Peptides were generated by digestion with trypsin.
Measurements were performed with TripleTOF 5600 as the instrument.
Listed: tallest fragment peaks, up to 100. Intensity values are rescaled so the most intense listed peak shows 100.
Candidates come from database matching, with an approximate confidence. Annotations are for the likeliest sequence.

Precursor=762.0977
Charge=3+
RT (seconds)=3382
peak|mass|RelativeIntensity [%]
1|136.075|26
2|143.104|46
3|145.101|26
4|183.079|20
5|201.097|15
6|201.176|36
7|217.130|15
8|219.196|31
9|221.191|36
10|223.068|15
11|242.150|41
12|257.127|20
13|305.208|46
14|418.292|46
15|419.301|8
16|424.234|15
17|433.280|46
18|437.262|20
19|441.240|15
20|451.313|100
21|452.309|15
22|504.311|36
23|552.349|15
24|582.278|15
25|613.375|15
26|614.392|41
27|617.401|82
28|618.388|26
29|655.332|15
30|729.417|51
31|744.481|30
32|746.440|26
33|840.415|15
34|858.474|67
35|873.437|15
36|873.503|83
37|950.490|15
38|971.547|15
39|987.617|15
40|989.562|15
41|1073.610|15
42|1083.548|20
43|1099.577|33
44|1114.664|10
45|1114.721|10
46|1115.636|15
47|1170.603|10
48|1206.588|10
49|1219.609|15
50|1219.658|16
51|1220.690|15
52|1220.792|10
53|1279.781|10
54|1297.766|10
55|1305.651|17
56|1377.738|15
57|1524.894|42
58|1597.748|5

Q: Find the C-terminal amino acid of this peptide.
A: Lysine, symbol K.

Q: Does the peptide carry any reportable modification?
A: Yes, report an iTRAQ 8-plex tag on the N-terminus and an iTRAQ 8-plex tag on K14.

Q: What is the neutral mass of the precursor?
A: 2283.271 Da. Working: subtract the proton mass 1.00728 from the m/z, then multiply by 3.

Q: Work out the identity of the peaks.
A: 451.313 is y(1) +K[iTRAQ8plex], 614.392 is y(2) +Y, 729.417 is y(3) +D, 858.474 is y(4) +E, 971.547 is y(5) +L, 1099.577 is y(6) +Q, 433.280 is b(1) +[iTRAQ8plex]-Q, 504.311 is b(2) +A, 617.401 is b(3) +L, 873.503 is b(5) +QQ, 1114.664 is b(7) +LQ, 136.075 is immonium Y

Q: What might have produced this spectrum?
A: [iTRAQ8plex]-QALQQLQAQLEDYK[iTRAQ8plex] (99%)

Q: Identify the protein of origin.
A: Cingulin (CGN, Q9P2M7), residues 867 to 880.